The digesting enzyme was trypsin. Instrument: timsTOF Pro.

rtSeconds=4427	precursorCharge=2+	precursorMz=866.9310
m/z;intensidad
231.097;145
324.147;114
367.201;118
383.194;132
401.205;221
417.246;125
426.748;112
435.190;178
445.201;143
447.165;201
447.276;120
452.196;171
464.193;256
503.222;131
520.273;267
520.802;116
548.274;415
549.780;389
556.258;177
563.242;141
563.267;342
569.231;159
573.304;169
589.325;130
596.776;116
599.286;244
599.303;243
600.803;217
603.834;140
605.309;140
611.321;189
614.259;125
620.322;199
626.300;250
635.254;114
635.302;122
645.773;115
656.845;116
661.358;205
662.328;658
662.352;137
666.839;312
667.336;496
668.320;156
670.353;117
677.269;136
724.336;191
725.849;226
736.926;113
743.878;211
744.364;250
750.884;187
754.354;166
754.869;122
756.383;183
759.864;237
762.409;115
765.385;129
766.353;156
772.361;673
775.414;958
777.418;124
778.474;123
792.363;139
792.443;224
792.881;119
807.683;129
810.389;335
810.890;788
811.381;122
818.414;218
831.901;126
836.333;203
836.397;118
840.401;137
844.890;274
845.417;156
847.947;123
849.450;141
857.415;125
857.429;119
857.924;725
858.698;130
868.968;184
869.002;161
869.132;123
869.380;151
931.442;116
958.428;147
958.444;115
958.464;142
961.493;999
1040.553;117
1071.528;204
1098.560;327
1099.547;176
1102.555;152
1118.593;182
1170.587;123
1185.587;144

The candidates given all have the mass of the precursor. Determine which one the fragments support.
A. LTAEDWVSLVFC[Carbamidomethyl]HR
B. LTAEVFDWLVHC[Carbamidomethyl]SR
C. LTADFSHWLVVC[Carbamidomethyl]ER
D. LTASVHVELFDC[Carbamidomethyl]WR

Result: C, LTADFSHWLVVC[Carbamidomethyl]ER.

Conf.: 99%
Peak annotations: 383.19: b4-H2O, 401.21: b4, 435.19: int(TADF), 447.17: y3-NH3, 464.19: y3, 548.27: b5, 549.78: y8^2, 563.27: y4, 635.30: b6, 662.33: y5, 666.84: y10^2, 667.34: y10^2 iso1, 724.34: y11^2, 744.36: a7, 754.35: b7-H2O, 759.86: y12^2, 772.36: b7, 775.41: y6, 810.39: y13^2, 857.92: precursor-H2O^2, 958.44: b8, 961.49: y7, 1071.53: b9, 1098.56: y8, 1170.59: b10, 1185.59: y9